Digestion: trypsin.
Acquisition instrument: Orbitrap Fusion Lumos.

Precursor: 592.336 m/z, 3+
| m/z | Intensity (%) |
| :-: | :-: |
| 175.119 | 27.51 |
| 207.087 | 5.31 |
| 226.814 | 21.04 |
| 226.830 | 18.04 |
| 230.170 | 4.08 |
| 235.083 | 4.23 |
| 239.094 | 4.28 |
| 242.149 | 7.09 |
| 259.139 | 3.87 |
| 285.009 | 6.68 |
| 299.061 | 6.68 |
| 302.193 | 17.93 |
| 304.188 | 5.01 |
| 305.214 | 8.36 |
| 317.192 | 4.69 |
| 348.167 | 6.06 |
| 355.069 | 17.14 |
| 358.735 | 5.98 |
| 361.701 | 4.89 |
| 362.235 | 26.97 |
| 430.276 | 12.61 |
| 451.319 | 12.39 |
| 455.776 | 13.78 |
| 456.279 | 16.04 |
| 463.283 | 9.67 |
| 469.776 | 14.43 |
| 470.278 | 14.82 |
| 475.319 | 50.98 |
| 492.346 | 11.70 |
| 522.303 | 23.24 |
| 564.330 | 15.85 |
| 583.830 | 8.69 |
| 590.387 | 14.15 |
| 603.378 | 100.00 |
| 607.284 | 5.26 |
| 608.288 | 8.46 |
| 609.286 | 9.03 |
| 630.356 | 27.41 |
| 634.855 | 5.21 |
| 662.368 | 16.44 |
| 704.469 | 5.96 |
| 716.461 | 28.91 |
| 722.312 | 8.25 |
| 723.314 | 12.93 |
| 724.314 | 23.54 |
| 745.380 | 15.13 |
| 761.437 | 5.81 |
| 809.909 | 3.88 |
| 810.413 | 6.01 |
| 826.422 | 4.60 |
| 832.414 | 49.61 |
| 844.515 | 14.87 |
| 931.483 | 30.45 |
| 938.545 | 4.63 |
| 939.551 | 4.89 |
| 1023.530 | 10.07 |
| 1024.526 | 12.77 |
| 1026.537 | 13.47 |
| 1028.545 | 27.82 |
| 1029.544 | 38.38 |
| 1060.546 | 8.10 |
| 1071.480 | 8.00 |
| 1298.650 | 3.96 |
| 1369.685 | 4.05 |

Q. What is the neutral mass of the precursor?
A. Neutral mass = 3 × (m/z − 1.00728) = 1773.986 Da.

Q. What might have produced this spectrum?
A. (tmtpro)-GIQLQVSDAELAAR, probability 99%

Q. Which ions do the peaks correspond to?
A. {"175.119": "y1", "242.149": "IQ internal", "305.214": "tag ion", "317.192": "y3", "362.235": "b1", "430.276": "y4", "475.319": "b2", "603.378": "b3", "630.356": "y6", "716.461": "b4", "745.380": "y7", "832.414": "y8", "844.515": "b5", "931.483": "y9"}

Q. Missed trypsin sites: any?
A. None were missed.

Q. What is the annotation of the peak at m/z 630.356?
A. The peak at m/z 630.356 is assigned to y6, which represents the last 6 residues (AELAAR), charge 1+.

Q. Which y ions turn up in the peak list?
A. y1, y3, y4, y6, y7, y8 and y9.

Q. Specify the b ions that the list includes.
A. b1, b2, b3, b4 and b5.